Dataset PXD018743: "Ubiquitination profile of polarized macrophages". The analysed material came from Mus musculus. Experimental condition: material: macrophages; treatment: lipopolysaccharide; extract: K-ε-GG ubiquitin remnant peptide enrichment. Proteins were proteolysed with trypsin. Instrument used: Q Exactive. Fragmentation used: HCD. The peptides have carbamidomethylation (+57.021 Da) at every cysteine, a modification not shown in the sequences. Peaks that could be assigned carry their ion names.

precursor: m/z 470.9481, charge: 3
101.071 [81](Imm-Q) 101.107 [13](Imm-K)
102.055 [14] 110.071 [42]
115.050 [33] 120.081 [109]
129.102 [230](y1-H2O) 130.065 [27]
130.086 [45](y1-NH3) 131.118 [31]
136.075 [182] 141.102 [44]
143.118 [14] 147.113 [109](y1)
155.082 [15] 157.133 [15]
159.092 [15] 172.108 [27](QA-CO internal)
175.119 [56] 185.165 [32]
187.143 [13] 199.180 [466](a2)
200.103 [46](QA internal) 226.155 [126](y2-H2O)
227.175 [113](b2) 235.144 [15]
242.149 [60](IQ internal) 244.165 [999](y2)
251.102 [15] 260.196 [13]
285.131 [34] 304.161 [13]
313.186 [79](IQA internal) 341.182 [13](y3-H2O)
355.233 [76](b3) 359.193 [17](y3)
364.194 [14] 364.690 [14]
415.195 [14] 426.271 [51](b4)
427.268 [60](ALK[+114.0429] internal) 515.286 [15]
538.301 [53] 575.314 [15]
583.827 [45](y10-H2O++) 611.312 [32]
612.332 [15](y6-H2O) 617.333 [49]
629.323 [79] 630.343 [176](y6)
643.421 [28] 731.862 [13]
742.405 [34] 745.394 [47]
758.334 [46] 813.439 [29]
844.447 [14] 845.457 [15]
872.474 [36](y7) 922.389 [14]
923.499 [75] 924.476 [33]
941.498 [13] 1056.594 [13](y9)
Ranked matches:
1) IIQALK[+114.0429]GTIDPK (99%)
PTMs: a diglycine remnant of ubiquitin on K6 | Theoretical neutral mass: 1409.8242 Da | Error: -1.2 ppm | From protein: Importin-8 (Ipo8, Q7TMY7) | Order not fixed by the main ion series: G7-I9